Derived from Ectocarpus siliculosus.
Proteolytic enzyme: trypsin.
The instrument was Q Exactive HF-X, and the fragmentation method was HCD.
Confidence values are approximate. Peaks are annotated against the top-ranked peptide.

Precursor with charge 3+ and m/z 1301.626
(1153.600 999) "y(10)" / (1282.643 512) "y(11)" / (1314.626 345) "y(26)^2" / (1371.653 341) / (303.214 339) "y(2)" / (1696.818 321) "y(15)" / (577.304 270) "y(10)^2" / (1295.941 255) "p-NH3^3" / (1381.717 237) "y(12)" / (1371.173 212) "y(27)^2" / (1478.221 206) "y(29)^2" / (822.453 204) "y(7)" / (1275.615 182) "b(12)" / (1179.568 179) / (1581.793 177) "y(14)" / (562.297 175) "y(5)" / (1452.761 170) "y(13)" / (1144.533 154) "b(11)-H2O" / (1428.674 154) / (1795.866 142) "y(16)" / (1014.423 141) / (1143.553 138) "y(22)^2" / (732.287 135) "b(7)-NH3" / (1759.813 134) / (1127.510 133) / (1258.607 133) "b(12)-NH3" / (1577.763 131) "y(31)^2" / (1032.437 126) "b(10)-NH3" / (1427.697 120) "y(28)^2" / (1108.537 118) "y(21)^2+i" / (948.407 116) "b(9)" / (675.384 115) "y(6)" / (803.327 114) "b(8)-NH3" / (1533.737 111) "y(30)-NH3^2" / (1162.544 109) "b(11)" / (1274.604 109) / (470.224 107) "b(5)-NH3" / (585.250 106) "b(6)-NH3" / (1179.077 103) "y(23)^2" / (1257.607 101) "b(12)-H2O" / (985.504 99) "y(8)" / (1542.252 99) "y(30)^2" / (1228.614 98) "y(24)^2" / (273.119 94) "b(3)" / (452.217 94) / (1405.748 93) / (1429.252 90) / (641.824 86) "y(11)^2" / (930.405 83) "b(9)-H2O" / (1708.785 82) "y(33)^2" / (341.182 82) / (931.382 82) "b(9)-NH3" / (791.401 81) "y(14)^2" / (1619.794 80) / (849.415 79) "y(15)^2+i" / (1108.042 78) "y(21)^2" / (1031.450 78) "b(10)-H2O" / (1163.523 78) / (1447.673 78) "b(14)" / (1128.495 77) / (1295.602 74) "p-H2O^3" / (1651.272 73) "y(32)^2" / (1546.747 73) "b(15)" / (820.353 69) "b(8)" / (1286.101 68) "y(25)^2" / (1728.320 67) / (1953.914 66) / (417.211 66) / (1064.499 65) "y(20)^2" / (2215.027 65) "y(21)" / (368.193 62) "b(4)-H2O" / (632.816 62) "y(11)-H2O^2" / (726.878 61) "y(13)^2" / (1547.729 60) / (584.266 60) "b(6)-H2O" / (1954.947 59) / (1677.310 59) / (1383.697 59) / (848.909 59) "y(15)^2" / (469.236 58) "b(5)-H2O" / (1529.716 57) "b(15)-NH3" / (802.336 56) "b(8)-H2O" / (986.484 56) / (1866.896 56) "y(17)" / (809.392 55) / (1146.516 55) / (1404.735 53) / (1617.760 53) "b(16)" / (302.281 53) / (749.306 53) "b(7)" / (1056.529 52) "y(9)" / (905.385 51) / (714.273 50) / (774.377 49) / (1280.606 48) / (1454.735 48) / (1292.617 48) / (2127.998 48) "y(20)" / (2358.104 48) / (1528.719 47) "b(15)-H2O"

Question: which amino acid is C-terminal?
Arginine [R].

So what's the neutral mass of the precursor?
Take the m/z, subtract 1.00728, multiply what remains by 3, and you get 3901.856 Da.

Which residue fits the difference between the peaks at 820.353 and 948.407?
The separation is 128.054, consistent with glutamine (Q) at residue mass 128.059.

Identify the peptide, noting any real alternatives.
- QGSLTDM[Oxidation]AQTLLGDVAASSSSAVDEAVEPAYFLGSDKR (very strong, 99%)

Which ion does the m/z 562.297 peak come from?
The ion y(5) accounts for m/z 562.297: the last 5 residues (GSDKR), charge 1+.

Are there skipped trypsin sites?
Yes, 1; the enzyme did not cut after K37.

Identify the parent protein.
Mitochondrial Processing Peptidase beta subunit (MPP, D8LCM5), residues 240 to 277.